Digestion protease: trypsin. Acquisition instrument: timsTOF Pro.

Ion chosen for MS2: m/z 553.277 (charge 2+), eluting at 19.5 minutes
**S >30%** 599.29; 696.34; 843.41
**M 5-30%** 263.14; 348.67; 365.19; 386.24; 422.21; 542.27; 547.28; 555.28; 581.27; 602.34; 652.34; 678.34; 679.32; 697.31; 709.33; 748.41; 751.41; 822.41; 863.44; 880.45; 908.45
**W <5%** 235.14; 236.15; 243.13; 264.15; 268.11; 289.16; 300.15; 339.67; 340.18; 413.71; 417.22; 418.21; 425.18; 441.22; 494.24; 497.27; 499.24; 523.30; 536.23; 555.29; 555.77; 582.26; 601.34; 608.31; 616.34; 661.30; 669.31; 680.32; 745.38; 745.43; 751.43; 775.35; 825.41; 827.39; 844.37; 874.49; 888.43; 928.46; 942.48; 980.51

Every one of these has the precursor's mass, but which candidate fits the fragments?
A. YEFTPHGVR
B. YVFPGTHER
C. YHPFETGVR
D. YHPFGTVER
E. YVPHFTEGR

The answer is B.

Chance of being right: 99%
Matched peaks: 441.22 -> y3; 542.27 -> y4; 599.29 -> y5; 300.15 -> y5^2; 696.34 -> y6; 348.67 -> y6^2; 843.41 -> y7; 422.21 -> y7^2; 942.48 -> y8; 263.14 -> b2; 582.26 -> y5-NH3; 679.32 -> y6-NH3; 235.14 -> a2; 425.18 -> internal GTHE
Probably co-isolated: LLEVEHPAAK (2+), giving 386.24 -> y4; 523.30 -> y5; 652.34 -> y6; 751.41 -> y7; 880.45 -> y8